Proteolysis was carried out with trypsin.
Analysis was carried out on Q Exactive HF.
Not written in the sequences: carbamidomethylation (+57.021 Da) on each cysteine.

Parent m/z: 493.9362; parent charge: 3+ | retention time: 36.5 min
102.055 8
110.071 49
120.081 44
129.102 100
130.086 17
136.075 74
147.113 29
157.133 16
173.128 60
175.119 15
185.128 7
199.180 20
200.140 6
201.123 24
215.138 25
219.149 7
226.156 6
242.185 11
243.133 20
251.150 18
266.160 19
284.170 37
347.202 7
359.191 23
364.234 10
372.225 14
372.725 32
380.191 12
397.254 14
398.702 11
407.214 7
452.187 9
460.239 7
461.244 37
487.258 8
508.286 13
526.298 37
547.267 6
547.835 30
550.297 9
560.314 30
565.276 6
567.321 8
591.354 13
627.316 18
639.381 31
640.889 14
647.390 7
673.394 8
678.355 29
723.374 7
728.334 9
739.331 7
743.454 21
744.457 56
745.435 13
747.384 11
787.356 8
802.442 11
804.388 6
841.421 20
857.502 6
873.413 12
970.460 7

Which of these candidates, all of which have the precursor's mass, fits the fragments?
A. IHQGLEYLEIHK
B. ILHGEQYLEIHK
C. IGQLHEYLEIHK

ILHGEQYLEIHK, labeled B. Matched fragment ions of the b and y series: 9 for A, 11 for B and 8 for C.

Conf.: very strong, 99%
Annotated peaks:
147.113	y1
284.170	y2
397.254	y3
526.298	y4
639.381	y5
802.442	y6
627.316	y10²⁺
364.234	b3
550.297	b5
678.355	b6
841.421	b7
129.102	y1-H2O
130.086	y1-NH3
266.160	y2-H2O
508.286	y4-H2O
199.180	a2
380.191	internal EIH
452.187	internal HGEQ
102.055	imm(E)
110.071	imm(H)
136.075	imm(Y)